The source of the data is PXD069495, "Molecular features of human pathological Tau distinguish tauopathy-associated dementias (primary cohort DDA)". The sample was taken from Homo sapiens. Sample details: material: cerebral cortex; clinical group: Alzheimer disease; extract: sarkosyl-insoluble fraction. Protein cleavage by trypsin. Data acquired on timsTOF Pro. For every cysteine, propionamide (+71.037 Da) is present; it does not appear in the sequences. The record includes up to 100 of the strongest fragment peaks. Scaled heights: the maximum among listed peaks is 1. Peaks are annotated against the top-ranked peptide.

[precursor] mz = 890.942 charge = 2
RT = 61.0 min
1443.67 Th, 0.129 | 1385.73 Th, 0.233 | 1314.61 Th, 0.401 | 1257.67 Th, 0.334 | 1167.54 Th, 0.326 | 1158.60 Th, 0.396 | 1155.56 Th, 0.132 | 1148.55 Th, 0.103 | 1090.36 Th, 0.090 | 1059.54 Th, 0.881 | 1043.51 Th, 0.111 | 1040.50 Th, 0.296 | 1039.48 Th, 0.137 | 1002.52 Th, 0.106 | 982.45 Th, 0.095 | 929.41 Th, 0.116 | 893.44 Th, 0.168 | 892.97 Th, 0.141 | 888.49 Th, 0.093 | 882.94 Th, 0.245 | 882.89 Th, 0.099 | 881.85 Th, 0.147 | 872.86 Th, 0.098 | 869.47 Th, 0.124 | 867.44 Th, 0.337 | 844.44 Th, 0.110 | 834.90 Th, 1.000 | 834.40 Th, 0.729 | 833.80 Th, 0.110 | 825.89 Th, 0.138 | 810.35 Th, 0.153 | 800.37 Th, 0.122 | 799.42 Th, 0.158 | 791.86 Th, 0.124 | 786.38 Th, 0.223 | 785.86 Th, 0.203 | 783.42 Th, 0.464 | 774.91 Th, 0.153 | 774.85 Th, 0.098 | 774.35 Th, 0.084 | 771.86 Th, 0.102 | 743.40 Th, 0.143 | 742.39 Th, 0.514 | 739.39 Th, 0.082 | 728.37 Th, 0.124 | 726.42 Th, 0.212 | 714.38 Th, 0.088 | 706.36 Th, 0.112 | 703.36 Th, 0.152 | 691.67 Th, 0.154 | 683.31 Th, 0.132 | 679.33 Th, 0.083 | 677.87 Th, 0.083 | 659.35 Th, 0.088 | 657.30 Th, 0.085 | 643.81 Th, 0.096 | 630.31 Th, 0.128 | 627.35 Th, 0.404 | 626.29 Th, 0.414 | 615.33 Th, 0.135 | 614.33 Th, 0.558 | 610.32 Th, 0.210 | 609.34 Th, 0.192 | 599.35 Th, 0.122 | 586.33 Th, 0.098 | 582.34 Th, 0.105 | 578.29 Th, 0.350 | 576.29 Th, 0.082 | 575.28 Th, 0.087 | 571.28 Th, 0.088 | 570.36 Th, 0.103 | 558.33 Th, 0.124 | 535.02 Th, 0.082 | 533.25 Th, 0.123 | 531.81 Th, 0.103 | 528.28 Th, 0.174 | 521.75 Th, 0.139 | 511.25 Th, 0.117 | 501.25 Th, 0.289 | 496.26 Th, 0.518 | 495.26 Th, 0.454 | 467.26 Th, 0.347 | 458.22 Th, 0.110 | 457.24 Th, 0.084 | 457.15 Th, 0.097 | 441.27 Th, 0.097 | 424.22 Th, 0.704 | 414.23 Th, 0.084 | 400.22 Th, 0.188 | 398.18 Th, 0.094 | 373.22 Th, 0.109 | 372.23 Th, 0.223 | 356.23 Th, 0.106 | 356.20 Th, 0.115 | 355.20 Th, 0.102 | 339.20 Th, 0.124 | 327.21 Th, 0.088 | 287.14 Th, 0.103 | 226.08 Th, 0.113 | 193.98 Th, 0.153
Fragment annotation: y(4) (424.22), y(5) (495.26), y(6) (626.29), y(7) (739.39), y(8) (867.44), y(9) (982.45), y(10) (1039.48), y(11) (1167.54), y(12) (1314.61), y(14)(2+) (785.86), y(15)(2+) (834.40), b(3) (339.20), b(4) (467.26), b(5) (614.33), b(6) (742.39), b(7) (799.42), b(10) (1155.56), y(10)-H2O(2+) (511.25), y(11)-H2O(2+) (575.28), y(15)-NH3(2+) (825.89), a(5) (586.33), PQQF internal (501.25), y(15)(2+) isotope (834.90)
Interpretation: LPQQFQGDQLMAYGGK (confidence 99%)
Formula: C79H121N21O24S
Explained intensity: 38%
Protein: Laminin subunit alpha-1 (LAMA1, P25391)
Protein positions: 1221-1236
Observed mass: 1779.869 Da
Order taken from the database: Y13-K16